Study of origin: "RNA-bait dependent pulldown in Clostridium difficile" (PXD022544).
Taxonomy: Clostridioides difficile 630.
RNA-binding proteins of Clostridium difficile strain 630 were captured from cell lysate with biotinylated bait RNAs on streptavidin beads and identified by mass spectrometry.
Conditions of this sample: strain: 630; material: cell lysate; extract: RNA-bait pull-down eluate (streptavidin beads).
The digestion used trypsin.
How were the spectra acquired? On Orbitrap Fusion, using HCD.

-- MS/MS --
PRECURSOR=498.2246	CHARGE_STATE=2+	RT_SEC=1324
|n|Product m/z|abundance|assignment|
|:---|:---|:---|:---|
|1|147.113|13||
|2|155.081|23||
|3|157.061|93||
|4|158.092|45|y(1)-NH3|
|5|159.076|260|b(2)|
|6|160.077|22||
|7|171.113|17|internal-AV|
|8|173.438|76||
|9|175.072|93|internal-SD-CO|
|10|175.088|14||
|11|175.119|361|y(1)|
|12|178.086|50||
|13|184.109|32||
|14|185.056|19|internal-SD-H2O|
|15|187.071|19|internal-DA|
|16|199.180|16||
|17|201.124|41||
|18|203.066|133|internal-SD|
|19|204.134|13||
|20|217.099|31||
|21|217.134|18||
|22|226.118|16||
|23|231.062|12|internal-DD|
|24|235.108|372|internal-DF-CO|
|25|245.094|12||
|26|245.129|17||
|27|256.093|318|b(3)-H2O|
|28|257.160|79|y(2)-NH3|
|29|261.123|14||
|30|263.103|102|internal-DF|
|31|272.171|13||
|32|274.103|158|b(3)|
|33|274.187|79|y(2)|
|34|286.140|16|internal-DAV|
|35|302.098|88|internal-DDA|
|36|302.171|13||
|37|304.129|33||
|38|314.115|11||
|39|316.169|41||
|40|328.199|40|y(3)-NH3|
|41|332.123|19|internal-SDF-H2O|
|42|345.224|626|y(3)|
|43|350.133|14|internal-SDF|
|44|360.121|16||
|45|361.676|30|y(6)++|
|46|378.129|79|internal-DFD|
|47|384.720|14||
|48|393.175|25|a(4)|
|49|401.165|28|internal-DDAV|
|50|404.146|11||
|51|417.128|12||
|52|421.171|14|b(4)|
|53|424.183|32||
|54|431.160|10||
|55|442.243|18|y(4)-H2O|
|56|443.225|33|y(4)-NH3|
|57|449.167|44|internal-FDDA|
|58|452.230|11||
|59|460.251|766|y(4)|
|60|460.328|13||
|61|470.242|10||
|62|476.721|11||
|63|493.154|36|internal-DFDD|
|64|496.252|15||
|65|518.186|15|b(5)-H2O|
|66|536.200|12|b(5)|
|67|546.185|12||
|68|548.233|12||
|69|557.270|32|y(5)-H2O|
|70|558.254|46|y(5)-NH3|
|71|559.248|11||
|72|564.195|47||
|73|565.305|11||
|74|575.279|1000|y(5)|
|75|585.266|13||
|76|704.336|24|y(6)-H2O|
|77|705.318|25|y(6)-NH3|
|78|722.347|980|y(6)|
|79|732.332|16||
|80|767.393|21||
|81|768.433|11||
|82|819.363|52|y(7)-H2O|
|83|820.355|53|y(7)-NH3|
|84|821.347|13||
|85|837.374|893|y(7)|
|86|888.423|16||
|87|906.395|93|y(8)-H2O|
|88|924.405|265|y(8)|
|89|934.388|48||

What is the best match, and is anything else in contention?
ASDFDDAVR (99%)

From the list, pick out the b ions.
b2, b3, b4 and b5.

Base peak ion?
The m/z 575.279 peak is y(5), meaning the last 5 residues (DDAVR), charge 1+.